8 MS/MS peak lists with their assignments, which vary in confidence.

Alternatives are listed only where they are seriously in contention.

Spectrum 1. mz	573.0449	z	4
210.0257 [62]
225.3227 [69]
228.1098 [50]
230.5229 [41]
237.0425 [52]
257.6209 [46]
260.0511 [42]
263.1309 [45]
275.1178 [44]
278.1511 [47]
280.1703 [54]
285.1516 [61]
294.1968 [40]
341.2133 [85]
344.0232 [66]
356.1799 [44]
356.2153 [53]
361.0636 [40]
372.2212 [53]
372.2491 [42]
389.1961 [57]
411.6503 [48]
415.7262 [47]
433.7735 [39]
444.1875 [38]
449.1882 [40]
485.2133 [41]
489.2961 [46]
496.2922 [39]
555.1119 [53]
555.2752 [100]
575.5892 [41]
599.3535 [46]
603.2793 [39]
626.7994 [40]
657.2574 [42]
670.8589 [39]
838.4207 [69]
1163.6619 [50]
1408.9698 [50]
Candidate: NKGLTYNDTMLYYLNLPQK (low, 60%)
Measured neutral mass: 2288.150 Da
Peak annotations:
- y3, 372.2212
- y5, 599.3535
- b5-H2O, 496.2922

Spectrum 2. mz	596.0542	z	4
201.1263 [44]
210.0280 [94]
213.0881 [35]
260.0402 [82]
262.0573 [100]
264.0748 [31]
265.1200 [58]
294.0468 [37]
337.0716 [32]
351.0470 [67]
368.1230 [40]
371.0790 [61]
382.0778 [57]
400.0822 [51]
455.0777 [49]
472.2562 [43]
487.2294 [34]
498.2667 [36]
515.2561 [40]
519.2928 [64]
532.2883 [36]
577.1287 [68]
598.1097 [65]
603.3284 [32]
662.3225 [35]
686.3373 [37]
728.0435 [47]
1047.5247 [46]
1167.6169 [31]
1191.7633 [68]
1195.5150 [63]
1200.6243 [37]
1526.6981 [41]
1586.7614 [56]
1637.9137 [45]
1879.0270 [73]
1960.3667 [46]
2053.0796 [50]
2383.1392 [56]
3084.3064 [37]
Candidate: GANTSFVKNPTGNTVVM[Oxidation]QPQFK (low, 60%)
Measured neutral mass: 2380.188 Da
Peak annotations:
- y4, 519.2928
- b14-H2O^2+, 686.3373

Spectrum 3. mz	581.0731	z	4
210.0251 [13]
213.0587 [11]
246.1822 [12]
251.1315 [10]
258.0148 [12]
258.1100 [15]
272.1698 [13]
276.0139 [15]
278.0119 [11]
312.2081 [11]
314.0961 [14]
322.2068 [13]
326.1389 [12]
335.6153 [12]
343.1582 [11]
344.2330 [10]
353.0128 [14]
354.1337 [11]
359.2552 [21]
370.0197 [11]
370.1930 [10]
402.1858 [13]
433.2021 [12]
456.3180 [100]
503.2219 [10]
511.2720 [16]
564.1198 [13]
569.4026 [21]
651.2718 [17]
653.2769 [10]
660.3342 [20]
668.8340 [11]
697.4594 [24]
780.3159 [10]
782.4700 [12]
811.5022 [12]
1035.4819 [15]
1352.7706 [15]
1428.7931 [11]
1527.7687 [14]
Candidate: VGLSIVNVEQIDNENQIPLVK (fairly high, 90%)
Calculated mass: 2320.2638 Da | Precursor error: -0.2 ppm | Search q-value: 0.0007 | Source protein: Altered inheritance of mitochondria protein 23, mitochondrial (AIM23, P47015) | Position in protein: 147-167 | Measured neutral mass: 2320.263 Da
Peak annotations:
- y4, 456.3180
- y6, 697.4594
- y5, 569.4026
- y2, 246.1822
- b8, 782.4700
- y7, 811.5022
- int(NVE), 343.1582

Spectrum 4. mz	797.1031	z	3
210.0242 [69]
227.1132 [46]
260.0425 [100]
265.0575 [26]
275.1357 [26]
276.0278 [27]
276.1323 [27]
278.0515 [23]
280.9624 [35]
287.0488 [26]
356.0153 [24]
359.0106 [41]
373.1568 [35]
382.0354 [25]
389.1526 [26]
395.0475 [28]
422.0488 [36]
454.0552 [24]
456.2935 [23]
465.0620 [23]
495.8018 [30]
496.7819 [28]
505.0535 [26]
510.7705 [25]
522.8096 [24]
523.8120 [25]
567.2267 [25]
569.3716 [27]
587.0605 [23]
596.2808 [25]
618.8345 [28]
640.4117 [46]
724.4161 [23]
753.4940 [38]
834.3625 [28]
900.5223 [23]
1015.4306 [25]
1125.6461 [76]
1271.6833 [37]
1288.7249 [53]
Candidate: [Gln->pyro-Glu]-QKPPKDVPEVYPQM[Oxidation]LALPIAR (fairly high, 90%)
Calculated mass: 2388.2875 Da | Precursor error: -0.0 ppm | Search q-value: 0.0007 | Source protein: Lon protease homolog, mitochondrial (PIM1, P36775) | Position in protein: 169-189 | Measured neutral mass: 2388.287 Da
Peak annotations:
- y10, 1125.6461
- y11, 1288.7249
- y6, 640.4117
- y7, 753.4940
- y11-NH3, 1271.6833
- y5, 569.3716
- y8, 900.5223
- y4, 456.2935

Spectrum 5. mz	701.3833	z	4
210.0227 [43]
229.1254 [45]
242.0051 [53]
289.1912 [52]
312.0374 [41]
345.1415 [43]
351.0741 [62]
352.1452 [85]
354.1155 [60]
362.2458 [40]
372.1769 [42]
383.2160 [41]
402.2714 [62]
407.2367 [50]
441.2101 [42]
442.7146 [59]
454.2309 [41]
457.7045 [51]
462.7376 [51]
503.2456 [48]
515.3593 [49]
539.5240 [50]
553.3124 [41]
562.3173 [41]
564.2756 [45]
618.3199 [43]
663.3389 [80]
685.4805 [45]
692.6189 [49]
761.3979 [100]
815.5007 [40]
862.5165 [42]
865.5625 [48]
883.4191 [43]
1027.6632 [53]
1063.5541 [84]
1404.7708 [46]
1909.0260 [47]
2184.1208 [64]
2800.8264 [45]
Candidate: TSYITPVPGGVGPMTVAM[Oxidation]LVSNVLLAAK (low, 45%); else TSYITPVPGGVGPM[Oxidation]TVAMLVSNVLLAAK (low, 40%)
Source protein: C-1-tetrahydrofolate synthase, mitochondrial (MIS1, P09440) | Position in protein: 294-321 | Measured neutral mass: 2801.504 Da
Peak annotations, assuming the first:
- b3, 352.1452
- b6, 663.3389
- y4, 402.2714
- y10, 1027.6632
- y3, 289.1912
- y5, 515.3593
- y8, 815.5007

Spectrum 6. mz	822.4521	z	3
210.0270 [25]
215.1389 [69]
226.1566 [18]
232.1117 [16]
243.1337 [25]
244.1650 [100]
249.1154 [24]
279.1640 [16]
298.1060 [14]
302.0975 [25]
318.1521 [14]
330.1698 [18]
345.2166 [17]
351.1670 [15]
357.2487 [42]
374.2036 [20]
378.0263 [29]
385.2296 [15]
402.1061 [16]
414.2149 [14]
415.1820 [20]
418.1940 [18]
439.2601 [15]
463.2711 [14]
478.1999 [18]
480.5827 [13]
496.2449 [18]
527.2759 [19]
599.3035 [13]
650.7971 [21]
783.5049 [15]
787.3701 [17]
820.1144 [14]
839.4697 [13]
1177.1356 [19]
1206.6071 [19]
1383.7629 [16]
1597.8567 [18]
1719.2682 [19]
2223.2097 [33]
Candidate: IEGDVIQLRNDLQEQLPFIPK (fairly high, 90%)
Calculated mass: 2464.3326 Da | Precursor error: +0.8 ppm | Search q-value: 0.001 | Source protein: Large ribosomal subunit protein mL49 (IMG2, P25642) | Position in protein: 96-116 | Measured neutral mass: 2464.334 Da
Peak annotations:
- y2, 244.1650
- a2, 215.1389
- y3, 357.2487
- y19, 2223.2097
- int(EGD), 302.0975
- b2, 243.1337
- b4, 415.1820
- y13, 1597.8567
- y2-H2O, 226.1566

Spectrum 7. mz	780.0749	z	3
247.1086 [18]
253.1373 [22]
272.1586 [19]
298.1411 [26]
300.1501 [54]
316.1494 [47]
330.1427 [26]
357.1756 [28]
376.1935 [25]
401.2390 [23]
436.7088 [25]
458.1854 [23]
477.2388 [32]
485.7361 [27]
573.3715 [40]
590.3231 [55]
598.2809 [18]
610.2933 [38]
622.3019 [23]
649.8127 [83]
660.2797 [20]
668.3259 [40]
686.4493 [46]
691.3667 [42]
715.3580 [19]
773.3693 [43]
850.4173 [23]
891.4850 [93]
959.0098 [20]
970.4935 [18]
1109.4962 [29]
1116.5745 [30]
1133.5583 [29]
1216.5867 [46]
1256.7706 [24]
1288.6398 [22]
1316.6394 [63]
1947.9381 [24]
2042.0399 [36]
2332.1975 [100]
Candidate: IMDHIYPVYTTILSTLTNSR (fairly high, 90%)
Calculated mass: 2337.2039 Da | Precursor error: -0.4 ppm | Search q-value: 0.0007 | Source protein: MIOREX complex component 6 (MRX6, P48564) | Position in protein: 395-414 | Measured neutral mass: 2337.203 Da
Peak annotations:
- y8, 891.4850
- b11-H2O, 1316.6394
- y5, 590.3231
- b6, 773.3693
- y6, 691.3667
- b5, 610.2933
- y4, 477.2388
- y3, 376.1935
- b12-H2O^2+, 715.3580

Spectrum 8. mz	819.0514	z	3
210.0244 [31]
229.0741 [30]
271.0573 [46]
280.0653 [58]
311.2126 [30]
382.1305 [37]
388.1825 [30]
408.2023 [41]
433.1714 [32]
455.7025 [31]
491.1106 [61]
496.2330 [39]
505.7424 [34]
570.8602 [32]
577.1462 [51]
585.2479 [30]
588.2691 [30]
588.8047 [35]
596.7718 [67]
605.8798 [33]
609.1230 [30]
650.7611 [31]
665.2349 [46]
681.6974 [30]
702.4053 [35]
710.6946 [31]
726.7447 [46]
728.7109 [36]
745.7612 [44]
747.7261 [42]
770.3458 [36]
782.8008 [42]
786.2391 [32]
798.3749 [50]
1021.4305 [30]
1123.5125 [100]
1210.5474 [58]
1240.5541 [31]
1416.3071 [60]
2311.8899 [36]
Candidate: TSSHVHSSSVNSVNSFTSTTSSSK (low, 60%)
Measured neutral mass: 2454.132 Da
Peak annotations:
- b11, 1123.5125
- b12-H2O^2+, 596.7718
- b12, 1210.5474
- y8, 798.3749
- y4, 408.2023
- b10-H2O^2+, 496.2330
- b9^2+, 455.7025
- int(SSVN), 388.1825

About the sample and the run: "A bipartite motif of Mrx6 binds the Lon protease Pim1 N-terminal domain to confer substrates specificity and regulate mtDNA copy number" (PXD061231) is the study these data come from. The sample was prepared from Saccharomyces cerevisiae. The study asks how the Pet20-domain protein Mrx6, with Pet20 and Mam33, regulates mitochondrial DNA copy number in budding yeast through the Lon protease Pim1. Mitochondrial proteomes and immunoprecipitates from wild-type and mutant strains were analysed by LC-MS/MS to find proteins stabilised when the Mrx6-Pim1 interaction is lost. The digesting enzyme was trypsin. The peptides were measured on impact II. Charge deconvolution was applied to those fragments whose charge was readable.